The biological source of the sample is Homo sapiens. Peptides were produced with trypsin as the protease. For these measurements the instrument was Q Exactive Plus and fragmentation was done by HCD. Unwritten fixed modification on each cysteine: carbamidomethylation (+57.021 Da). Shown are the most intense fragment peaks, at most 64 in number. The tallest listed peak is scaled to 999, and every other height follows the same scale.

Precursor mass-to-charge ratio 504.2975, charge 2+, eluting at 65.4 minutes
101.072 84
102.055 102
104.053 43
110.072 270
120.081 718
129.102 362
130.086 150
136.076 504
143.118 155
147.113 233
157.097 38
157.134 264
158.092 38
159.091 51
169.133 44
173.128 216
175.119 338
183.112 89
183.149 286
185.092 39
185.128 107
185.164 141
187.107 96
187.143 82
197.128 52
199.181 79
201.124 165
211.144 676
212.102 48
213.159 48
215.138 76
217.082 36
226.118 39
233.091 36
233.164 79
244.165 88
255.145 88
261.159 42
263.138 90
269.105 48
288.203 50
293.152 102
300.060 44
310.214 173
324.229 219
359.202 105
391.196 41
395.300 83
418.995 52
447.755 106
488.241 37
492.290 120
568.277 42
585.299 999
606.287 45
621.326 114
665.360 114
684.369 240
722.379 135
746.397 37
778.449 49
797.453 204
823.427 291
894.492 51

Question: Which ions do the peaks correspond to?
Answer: y1+ +R at 175.119, y3+ +SP at 359.202, y4+ +E at 488.241, y5+ +P at 585.299, y5++ at 293.152, y6+ +V at 684.369, y7+ +L at 797.453, y8+ +P at 894.492, y8++ at 447.755, b2+ +LP at 211.144, b3+ +L at 324.229, y1-NH3+ at 158.092, y2-NH3+ at 255.145, y5-NH3+ at 568.277, a2+ at 183.149, internal PLV at 310.214, Imm-E at 102.055

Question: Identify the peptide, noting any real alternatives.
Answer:
#1 LPLVPESPR (prob. 0.99)

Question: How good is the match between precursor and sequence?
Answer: The error is -0.7 ppm, given a calculated m/z of 504.2978.

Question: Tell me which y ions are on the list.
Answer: y1, y3, y4, y5, y6, y7 and y8.

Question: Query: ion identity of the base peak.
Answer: What appears at m/z 585.299 is y5+, namely the last 5 residues (PESPR), charge 1+.